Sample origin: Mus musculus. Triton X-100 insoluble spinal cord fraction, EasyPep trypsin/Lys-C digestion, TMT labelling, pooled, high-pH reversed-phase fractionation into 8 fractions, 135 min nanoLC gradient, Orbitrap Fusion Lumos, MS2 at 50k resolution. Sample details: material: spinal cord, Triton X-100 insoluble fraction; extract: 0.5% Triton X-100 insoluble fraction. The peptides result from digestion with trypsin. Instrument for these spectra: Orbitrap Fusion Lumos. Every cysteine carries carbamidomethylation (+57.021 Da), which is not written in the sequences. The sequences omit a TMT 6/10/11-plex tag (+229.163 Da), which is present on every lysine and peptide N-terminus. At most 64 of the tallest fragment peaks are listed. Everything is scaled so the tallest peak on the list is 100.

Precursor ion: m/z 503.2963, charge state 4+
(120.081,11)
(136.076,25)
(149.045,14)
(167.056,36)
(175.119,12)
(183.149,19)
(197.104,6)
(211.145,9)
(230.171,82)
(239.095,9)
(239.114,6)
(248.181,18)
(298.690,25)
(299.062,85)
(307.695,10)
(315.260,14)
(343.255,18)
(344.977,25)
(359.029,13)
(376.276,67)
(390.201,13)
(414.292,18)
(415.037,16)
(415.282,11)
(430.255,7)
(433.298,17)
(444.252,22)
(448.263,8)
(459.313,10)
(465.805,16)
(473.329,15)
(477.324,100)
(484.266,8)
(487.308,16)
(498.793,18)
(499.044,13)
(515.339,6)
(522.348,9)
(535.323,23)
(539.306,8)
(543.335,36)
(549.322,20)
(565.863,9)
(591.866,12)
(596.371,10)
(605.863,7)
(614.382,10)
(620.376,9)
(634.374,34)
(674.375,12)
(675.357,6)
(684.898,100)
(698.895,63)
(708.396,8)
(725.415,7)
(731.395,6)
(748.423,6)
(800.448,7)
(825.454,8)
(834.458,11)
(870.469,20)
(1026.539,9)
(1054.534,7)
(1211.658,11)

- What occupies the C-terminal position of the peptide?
  Lysine, written K.

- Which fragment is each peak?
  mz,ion
376.276,y1
477.324,y2
614.382,y3
307.695,y3^2
800.448,y5
834.458,y13^2
343.255,b1
414.292,b2
543.335,b3
674.375,b4
731.395,b5
444.252,b6^2
549.322,b8^2
605.863,b9^2
634.374,b10^2
698.895,b11^2
459.313,y2-H2O
596.371,y3-H2O
298.690,y3-H2O^2
725.415,y4-H2O
448.263,y6-H2O^2
825.454,y13-H2O^2
870.469,b6-NH3
484.266,b7-NH3^2
315.260,a1
515.339,a3
498.793,precursor-H2O^4
499.044,precursor-NH3^4
183.149,int(PI-CO)
211.145,int(PI)
239.114,int(HT)
230.171,tag ion

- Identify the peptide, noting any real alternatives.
    IAEMGRPILGEHTK (almost certain, 99%)

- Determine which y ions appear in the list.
  y1, y2, y3, y5 and y13.

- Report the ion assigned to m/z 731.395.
  The ion at m/z 731.395 is b5, corresponding to the first 5 residues (IAEMG), charge 1+.